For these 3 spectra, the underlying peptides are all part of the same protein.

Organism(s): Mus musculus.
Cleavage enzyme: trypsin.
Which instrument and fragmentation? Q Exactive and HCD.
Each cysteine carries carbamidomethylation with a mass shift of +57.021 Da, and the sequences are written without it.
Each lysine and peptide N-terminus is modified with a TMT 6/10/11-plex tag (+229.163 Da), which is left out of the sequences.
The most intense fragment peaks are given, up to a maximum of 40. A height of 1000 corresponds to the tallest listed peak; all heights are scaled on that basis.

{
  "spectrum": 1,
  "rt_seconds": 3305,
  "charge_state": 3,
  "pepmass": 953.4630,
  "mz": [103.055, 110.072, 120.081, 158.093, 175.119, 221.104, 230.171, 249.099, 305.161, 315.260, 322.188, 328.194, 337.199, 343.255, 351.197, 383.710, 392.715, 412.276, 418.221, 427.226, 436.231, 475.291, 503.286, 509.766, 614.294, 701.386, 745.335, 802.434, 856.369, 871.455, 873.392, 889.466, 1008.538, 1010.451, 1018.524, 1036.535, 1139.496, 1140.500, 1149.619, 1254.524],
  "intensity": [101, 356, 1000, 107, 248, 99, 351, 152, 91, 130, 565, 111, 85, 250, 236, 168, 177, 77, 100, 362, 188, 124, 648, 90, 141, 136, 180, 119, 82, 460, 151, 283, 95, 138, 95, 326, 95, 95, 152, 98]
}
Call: LCPTTSFLVENLDEHQMYEFR (0.99)
Identified fragments: 175.119 (y1 +R) | 322.188 (y2 +F) | 614.294 (y4 +YE) | 745.335 (y5 +M) | 873.392 (y6 +Q) | 1010.451 (y7 +H) | 1139.496 (y8 +E) | 1254.524 (y9 +D) | 343.255 (b1 +L) | 503.286 (b2 +C) | 701.386 (b4 +PT) | 802.434 (b5 +T) | 889.466 (b6 +S) | 1036.535 (b7 +F) | 1149.619 (b8 +L) | 158.093 (y1-NH3) | 305.161 (y2-NH3) | 856.369 (y6-NH3) | 871.455 (b6-H2O) | 1018.524 (b7-H2O) | 315.260 (a1) | 475.291 (a2) | 1008.538 (a7) | 110.072 (imm. H) | 120.081 (imm. F) | 230.171 (tag ion) | 1140.500 (y8 isotope)

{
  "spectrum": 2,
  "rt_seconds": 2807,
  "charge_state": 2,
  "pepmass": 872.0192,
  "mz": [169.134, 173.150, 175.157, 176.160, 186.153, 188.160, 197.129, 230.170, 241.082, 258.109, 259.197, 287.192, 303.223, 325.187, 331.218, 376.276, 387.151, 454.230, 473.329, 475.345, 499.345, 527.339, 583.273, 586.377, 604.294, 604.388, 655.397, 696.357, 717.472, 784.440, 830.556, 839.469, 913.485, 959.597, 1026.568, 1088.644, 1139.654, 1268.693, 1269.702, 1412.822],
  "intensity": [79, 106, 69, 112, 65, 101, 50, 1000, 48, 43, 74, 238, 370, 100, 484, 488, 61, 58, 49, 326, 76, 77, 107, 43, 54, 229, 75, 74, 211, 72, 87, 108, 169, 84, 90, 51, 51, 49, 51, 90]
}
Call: TPVQEEIIEVK (0.99)
Identified fragments: 376.276 (y1 +K) | 475.345 (y2 +V) | 604.388 (y3 +E) | 717.472 (y4 +I) | 830.556 (y5 +I) | 959.597 (y6 +E) | 1088.644 (y7 +E) | 1412.822 (y10 +PVQ) | 331.218 (b1 +T) | 527.339 (b3 +PV) | 655.397 (b4 +Q) | 784.440 (b5 +E) | 913.485 (b6 +E) | 1026.568 (b7 +I) | 1139.654 (b8 +I) | 1268.693 (b9 +E) | 586.377 (y3-H2O) | 303.223 (a1) | 499.345 (a3) | 169.134 (int(PV-CO)) | 197.129 (int(PV)) | 258.109 (int(QE)) | 325.187 (int(PVQ)) | 387.151 (int(QEE)) | 454.230 (int(PVQE)) | 583.273 (int(PVQEE)) | 696.357 (int(PVQEEI)) | 230.170 (tag ion) | 1269.702 (b9 isotope)

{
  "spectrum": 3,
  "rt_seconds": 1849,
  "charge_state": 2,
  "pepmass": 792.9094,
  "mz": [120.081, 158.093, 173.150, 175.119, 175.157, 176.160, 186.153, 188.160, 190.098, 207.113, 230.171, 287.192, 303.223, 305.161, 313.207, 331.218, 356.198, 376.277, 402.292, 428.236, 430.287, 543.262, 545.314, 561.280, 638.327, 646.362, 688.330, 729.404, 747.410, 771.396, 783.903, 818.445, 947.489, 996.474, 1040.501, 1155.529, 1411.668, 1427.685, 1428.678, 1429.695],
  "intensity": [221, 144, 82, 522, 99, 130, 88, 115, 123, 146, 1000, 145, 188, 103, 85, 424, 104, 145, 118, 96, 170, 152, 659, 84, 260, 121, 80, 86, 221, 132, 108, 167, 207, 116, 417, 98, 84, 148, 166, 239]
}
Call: TVDTTAEQTSFR (0.99)
Identified fragments: 175.119 (y1 +R) | 638.327 (y5) | 1040.501 (y9) | 1155.529 (y10 +D) | 331.218 (b1 +T) | 430.287 (b2 +V) | 545.314 (b3 +D) | 646.362 (b4 +T) | 747.410 (b5 +T) | 818.445 (b6 +A) | 947.489 (b7 +E) | 158.093 (y1-NH3) | 305.161 (y2-NH3) | 729.404 (b5-H2O) | 303.223 (a1) | 402.292 (a2) | 783.903 (prec-H2O++) | 120.081 (imm. F) | 230.171 (tag ion)

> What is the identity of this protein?
Titin (Ttn, A2ASS6).